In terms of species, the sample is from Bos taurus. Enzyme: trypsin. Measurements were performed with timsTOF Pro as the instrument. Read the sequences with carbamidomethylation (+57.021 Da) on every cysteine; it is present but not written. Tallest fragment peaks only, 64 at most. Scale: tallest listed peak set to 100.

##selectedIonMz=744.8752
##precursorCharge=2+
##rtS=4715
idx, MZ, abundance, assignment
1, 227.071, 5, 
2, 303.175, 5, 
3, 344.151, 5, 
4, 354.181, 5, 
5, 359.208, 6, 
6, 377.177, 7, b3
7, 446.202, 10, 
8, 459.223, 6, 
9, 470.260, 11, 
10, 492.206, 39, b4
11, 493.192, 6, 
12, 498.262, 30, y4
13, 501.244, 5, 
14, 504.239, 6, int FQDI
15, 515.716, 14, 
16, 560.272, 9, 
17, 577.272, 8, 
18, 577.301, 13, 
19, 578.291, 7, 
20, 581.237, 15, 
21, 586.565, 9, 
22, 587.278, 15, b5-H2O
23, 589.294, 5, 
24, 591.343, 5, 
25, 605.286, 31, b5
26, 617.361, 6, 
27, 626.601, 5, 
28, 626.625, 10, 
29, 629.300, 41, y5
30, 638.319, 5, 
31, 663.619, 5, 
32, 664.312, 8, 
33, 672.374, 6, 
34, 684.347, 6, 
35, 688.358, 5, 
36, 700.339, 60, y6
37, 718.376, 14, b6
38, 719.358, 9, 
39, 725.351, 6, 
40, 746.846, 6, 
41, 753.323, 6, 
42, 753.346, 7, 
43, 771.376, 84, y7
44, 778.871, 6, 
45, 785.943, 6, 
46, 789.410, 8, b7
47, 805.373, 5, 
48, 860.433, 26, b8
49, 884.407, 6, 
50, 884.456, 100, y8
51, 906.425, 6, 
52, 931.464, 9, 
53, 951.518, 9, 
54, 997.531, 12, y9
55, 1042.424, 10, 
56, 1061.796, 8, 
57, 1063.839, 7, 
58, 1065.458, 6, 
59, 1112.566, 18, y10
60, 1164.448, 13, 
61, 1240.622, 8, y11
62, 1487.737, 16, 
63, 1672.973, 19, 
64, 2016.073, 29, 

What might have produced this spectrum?
  TFQDILAAMPEPR	99%